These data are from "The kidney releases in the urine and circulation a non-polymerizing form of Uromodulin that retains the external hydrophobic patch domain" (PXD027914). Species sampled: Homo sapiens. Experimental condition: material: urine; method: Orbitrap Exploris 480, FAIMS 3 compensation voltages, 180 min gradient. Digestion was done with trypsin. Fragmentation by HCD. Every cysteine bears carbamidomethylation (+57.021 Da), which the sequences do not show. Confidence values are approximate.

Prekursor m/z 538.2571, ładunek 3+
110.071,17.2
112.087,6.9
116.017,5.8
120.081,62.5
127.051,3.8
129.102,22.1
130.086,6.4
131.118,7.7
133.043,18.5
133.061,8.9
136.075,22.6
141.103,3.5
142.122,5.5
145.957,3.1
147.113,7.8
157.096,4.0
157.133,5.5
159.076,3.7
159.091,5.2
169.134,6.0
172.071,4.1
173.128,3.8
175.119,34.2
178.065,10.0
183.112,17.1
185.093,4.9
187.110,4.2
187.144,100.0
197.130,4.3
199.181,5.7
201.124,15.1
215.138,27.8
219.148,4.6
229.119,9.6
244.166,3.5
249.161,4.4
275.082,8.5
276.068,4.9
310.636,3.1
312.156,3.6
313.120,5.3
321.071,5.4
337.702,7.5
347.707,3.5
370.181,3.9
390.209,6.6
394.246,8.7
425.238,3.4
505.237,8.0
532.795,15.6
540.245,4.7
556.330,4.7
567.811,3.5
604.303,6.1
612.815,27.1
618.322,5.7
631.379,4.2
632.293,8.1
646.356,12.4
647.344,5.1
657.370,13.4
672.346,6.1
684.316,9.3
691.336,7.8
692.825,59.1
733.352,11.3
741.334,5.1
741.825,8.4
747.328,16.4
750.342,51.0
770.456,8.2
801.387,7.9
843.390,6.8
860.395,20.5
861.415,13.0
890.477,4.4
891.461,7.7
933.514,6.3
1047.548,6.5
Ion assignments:
m/z 175.119: y1
m/z 337.702: y5^2+
m/z 394.246: y6^2+
m/z 532.795: y8^2+
m/z 612.815: y9^2+
m/z 692.825: y10^2+
m/z 750.342: y11^2+
m/z 229.119: b2
m/z 556.330: y4-17
m/z 657.370: y5-17
m/z 770.456: y6-17
m/z 933.514: y7-17
m/z 1047.548: y8-17
m/z 604.303: y9-17^2+
m/z 684.316: y10-17^2+
m/z 741.334: y11-18^2+
m/z 741.825: y11-17^2+
m/z 201.124: a2
m/z 112.087: Imm-R-17
m/z 133.043: Imm-C(cam)
m/z 136.075: Imm-Y
Proposed sequence: LDCCNYITELRR (confidence 99%)
Molecular formula: C66H109N21O22S2; Precursor mass error: -0.2 ppm; Explained intensity: 37%; Bonds covered: 7 of 11; Species: Homo sapiens; Stretches of unproven order: N5-Y6, T8-R11